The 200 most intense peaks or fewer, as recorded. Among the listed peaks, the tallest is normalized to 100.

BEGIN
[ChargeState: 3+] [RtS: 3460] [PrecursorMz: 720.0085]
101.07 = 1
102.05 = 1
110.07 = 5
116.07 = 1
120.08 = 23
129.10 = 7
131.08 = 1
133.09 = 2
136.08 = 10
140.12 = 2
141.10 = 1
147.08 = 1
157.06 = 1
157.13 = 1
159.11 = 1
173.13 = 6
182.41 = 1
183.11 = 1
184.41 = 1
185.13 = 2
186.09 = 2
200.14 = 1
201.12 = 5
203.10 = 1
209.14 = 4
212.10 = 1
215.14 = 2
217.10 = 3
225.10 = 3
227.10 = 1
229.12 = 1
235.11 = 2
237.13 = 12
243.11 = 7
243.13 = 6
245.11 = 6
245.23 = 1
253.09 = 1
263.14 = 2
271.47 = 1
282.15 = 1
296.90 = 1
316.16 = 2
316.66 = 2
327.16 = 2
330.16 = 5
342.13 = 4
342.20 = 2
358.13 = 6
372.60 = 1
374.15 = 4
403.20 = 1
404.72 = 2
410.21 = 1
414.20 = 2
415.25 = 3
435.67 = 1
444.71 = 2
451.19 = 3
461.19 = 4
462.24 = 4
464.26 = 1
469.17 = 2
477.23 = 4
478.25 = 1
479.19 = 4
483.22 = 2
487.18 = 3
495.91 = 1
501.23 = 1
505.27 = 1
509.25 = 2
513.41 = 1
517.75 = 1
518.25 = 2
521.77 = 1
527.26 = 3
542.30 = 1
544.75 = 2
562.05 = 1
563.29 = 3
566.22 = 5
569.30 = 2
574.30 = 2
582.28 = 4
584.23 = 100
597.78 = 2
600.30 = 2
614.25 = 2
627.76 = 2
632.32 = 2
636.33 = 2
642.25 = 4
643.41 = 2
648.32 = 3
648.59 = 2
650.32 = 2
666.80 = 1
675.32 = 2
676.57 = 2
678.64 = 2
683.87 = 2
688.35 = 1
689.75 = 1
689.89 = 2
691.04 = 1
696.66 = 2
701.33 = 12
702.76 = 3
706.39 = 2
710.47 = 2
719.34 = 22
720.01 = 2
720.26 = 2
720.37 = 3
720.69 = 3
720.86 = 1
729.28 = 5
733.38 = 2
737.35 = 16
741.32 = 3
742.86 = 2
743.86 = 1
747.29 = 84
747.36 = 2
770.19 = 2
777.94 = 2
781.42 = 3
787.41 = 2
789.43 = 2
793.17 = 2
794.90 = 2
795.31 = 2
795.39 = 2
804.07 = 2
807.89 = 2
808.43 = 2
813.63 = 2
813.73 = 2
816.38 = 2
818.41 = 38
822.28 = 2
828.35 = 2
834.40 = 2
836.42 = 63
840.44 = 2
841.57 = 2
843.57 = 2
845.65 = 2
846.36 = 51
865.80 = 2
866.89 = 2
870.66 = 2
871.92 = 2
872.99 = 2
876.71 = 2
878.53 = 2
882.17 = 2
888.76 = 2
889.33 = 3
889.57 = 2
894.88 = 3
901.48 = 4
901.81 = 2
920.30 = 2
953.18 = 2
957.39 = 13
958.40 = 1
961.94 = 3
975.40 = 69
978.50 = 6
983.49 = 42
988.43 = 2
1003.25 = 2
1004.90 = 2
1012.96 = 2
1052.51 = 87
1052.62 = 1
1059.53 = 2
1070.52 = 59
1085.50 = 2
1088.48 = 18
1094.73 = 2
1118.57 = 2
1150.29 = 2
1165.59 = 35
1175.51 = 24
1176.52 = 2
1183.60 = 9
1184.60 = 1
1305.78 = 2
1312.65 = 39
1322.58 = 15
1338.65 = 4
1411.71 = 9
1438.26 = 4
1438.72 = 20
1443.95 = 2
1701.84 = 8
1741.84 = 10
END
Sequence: HVPQTSSVFSIEVYPEDHS
Posterior probability: 0.99
Calculated monoisotopic mass: 2157.0015 Da | Error: +1.0 ppm | Matched intensity: 72% | Cleavages seen: 15 of 18 | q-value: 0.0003 | Protein: Dystroglycan 1 (DAG1, O18738) | Protein's organism: Bos taurus
Peak labels: 243.11 [y2], 358.13 [y3], 487.18 [y4], 584.23 [y5], 747.29 [y6], 374.15 [y6++], 846.36 [y7], 975.40 [y8], 1088.48 [y9], 544.75 [y9++], 1322.58 [y11], 237.13 [b2], 462.24 [b4], 563.29 [b5], 282.15 [b5++], 650.32 [b6], 737.35 [b7], 836.42 [b8], 983.49 [b9], 1070.52 [b10], 1183.60 [b11], 1312.65 [b12], 1411.71 [b13], 225.10 [y2-H2O], 469.17 [y4-H2O], 566.22 [y5-H2O], 729.28 [y6-H2O], 828.35 [y7-H2O], 957.39 [y8-H2O], 632.32 [b6-H2O], 316.66 [b6-H2O++], 818.41 [b8-H2O], 1052.51 [b10-H2O], 1165.59 [b11-H2O], 209.14 [a2], 808.43 [a8], 173.13 [internal SI-CO], 183.11 [internal SI-H2O], 201.12 [internal SI], 215.14 [internal IE-CO], 217.10 [internal FS-H2O], 227.10 [internal PE], 229.12 [internal EV], 235.11 [internal FS], 243.13 [internal IE], 253.09 [internal DH], 263.14 [internal VY], 327.16 [internal PQT], 330.16 [internal SIE], 342.13 [internal PED], 342.20 [internal IEV], 414.20 [internal PQTS], 477.23 [internal FSIE], 479.19 [internal PEDH], 501.23 [internal PQTSS], 600.30 [internal PQTSSV], 101.07 [Imm-Q], 102.05 [Imm-E], 110.07 [Imm-H], 120.08 [Imm-F], 136.08 [Imm-Y], 958.40 [y8-H2O M+1], 1184.60 [b11 M+1]

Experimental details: The sample material stems from Bos taurus. Protease digestion: not performed.